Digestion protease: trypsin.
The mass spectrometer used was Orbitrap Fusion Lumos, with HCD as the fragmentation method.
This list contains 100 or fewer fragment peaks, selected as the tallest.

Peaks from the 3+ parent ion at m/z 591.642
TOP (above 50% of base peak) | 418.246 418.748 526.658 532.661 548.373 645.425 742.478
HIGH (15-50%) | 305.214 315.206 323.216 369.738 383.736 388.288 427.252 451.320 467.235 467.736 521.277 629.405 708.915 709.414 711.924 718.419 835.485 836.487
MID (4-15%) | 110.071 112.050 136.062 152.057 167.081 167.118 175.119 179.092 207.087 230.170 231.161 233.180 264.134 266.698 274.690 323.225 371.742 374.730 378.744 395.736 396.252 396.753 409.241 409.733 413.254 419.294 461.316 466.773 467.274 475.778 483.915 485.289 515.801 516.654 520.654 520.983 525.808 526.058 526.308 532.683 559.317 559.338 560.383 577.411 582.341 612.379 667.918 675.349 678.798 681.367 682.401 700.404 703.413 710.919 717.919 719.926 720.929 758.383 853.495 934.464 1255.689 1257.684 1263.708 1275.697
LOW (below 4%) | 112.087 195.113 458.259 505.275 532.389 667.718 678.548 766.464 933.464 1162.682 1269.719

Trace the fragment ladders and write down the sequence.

Precursor at m/z 591.642 and 3+, hence neutral mass 1771.904 Da.

Take water plus a proton (19.018) as the start and read the y series from the C-terminus:
y1 451.320: +432.302 = K(+304.21)
y2 548.373: +97.053 = P
y3 645.425: +97.052 = P
y4 742.478: +97.053 = P
Last y ion to MH+: 1030.43 = an open gap

b ions read from the N-terminal end; the starting point is a proton (1.007):
b1 461.316: +460.309 = R with the terminal +304.21
b2 560.383: +99.067 = V

Across the two ladders, b 560.383 to the complement of y 742.478: 471.06 = an open gap

These steps get as far as (tmtpro)-RV<471.06>PPPK(tmtpro), leaving the gaps open.

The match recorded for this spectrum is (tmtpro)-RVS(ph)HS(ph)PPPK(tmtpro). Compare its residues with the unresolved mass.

S(ph)HS(ph) accounts for the 471.06 gap (calc. 471.056).
Its calculated mass is 1771.903 Da, and the precursor gives 1771.904.

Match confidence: confident
Fragment assignments:
imm H: 110.071
imm R-NH3: 112.087
b1++: 231.161
y2++: 274.690
whole tag: 305.214
b3-H3PO4++: 315.206
y3++: 323.216
y4++: 371.742
b4-H3PO4++: 383.736
y1: 451.320
b1: 461.316
b5-H3PO4++: 467.235
a2: 532.389
y2: 548.373
b2: 560.383
b3-H3PO4: 629.405
y3: 645.425
y4: 742.478
b4-H3PO4: 766.464
b5-H3PO4: 933.464
b5-H3PO4 13C: 934.464